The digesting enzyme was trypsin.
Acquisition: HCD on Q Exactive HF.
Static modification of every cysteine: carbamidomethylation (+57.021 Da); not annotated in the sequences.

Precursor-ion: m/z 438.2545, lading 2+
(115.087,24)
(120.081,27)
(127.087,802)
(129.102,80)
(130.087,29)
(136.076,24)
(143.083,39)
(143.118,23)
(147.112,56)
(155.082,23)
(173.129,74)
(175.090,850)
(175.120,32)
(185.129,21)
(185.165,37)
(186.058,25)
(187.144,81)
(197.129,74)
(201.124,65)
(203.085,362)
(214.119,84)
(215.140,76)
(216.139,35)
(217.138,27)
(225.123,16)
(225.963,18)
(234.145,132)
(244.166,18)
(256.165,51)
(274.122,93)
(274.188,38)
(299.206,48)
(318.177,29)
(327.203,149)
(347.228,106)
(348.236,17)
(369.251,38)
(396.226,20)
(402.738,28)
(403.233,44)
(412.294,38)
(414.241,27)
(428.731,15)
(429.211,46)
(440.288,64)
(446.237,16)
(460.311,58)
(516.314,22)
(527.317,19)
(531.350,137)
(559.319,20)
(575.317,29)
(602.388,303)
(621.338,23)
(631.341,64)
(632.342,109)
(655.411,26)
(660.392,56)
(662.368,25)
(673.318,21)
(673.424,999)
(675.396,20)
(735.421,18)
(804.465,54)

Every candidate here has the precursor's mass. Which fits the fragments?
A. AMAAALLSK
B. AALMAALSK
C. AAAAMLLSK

Which one? A, AMAAALLSK.

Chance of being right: 0.99
Peak labels: y(1) (147.112), y(2) (234.145), y(3) (347.228), y(4) (460.311), y(5) (531.350), y(6) (602.388), y(7) (673.424), y(8) (804.465), y(8)^2+ (402.738), b(2) (203.085), b(3) (274.122), y(1)-H2O (129.102), y(1)-NH3 (130.087), y(7)-H2O (655.411), a(2) (175.090), internal AA-CO (115.087), internal AA (143.083), internal LS-CO (173.129), internal AL (185.129), internal LS (201.124), internal AAA (214.119), internal AAL (256.165), internal AAAL (327.203), internal AALL (369.251)